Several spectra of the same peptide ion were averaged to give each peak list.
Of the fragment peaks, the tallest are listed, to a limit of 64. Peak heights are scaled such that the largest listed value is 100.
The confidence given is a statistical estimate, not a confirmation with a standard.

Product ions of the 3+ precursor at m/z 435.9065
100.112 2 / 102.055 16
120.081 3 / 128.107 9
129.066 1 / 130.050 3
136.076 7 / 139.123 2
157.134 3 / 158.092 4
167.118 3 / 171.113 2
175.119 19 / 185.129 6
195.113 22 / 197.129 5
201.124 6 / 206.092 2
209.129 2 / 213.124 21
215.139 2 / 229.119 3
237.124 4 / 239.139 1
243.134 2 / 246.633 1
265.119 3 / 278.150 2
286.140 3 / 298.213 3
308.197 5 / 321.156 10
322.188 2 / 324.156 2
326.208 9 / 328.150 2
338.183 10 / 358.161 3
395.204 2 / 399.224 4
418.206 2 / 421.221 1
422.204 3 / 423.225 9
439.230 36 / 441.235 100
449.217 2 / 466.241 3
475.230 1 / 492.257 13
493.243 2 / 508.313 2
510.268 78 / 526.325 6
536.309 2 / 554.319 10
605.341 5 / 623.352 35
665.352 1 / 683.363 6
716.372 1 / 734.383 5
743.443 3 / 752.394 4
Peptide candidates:
#1 [Acetyl]-LGLDIEIATYR, probability 99%
PTMs: acetylation on the N-terminus | Chemical formula: C59H96N14O19 | Theoretical neutral mass: 1304.6976 Da | Intensity explained: 91% | Cleavages seen: 9 of 10 | Order not fixed by the main ion series: L1-G2
Annotated peaks: Imm-E = 102.055, a1 = 128.107, Imm-Y = 136.076, y1-17 = 158.092, internal GL = 171.113, y1 = 175.119, a2 = 185.129, b2-18 = 195.113, internal LD-28 = 201.124, b2 = 213.124, internal IE-28 = 215.139, internal LD = 229.119, internal TY-28 = 237.124, internal IE = 243.134, y4-18^2 = 246.633, internal TY = 265.119, internal GLD = 286.140, a3 = 298.213, b3-18 = 308.197, y2-17 = 321.156, b3 = 326.208, y2 = 338.183, internal DIE = 358.161, internal GLDI = 399.224, y3-18 = 421.221, y3-17 = 422.204, b4-18 = 423.225, y3 = 439.230, b4 = 441.235, y4-18 = 492.257, y4-17 = 493.243, y4 = 510.268, a5 = 526.325, b5-18 = 536.309, b5 = 554.319, y5-18 = 605.341, y5 = 623.352, b6-18 = 665.352, b6 = 683.363, y6-18 = 734.383, y6 = 752.394

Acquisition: Sample species: Homo sapiens. Fragmentation used: HCD.